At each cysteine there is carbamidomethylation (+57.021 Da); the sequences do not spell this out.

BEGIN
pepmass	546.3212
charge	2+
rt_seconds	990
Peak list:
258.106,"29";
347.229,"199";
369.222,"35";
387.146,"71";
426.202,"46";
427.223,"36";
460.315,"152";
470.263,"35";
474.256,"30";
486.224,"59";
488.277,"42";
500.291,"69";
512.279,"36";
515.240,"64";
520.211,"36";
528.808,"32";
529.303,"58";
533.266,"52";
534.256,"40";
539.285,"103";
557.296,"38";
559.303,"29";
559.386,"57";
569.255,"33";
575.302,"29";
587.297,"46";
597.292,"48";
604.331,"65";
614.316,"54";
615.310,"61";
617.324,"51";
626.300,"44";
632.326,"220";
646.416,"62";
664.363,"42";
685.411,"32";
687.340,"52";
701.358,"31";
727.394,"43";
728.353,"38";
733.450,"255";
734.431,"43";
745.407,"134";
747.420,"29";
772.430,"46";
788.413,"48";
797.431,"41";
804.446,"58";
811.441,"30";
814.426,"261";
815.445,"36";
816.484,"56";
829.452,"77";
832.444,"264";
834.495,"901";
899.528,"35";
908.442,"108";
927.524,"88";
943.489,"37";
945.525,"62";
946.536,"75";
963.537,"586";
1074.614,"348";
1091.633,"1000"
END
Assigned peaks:
y3	347.229
y4	460.315
b5-H2O	515.240
b5	533.266
y5	559.386
a6	604.331
b6-H2O	614.316
b6-NH3	615.310
b6	632.326
y6	646.416
b7-H2O	727.394
y7	733.450
b7	745.407
a8	804.446
b8-H2O	814.426
y8-H2O	816.484
b8	832.444
y8	834.495
b9-H2O	927.524
b9	945.525
b9 iso1	946.536
y9	963.537
precursor	1091.633
Suggested sequence: KETSSVLSIK [0.99]
Chemical formula: C47H86N12O17; Matched intensity: 69%; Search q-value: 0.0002; Order taken from the database: none

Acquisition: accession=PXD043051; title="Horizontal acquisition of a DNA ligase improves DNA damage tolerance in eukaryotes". The sample originates from Adineta vaga. Sample details: material: whole animal soluble protein extract. Digest: trypsin. What were the spectra measured on? timsTOF Pro.